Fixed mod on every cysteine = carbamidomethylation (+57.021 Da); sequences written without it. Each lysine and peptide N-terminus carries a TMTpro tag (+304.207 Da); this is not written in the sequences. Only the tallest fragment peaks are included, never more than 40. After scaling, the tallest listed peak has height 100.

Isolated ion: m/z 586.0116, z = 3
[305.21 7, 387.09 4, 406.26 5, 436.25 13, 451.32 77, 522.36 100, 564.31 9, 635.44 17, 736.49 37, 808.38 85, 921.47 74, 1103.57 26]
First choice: MQEDLVTLAK - 99%
Modified residues: only the fixed ones
Chemical formula: C65[13C]14H136N14[15N]4O23S
Monoisotopic mass: 1755.0098 Da
Backbone bonds with an ion: 8 of 9
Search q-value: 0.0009
Measured neutral mass: 1755.013 Da
Stretches of unproven order: E3-D4
What each peak is:
[305.21 7 "cleaved tag", 387.09 4 "n/a", 406.26 5 "n/a", 436.25 13 "b1", 451.32 77 "y1", 522.36 100 "y2", 564.31 9 "b2", 635.44 17 "y3", 736.49 37 "y4", 808.38 85 "b4", 921.47 74 "b5", 1103.57 26 "b7-H2O"]

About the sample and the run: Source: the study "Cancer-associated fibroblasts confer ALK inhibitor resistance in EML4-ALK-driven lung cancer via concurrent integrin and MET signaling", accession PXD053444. Sample: Homo sapiens. Sample conditions: run type: fraction series; extract: whole proteome (no phospho-enrichment); tmt channels: vehicle (DMSO) or ALK inhibitor (AL1), monoculture or coculture with fibroblasts, 4 replicates each; fraction: 15. Digested with trypsin. Instrument of acquisition: Q Exactive.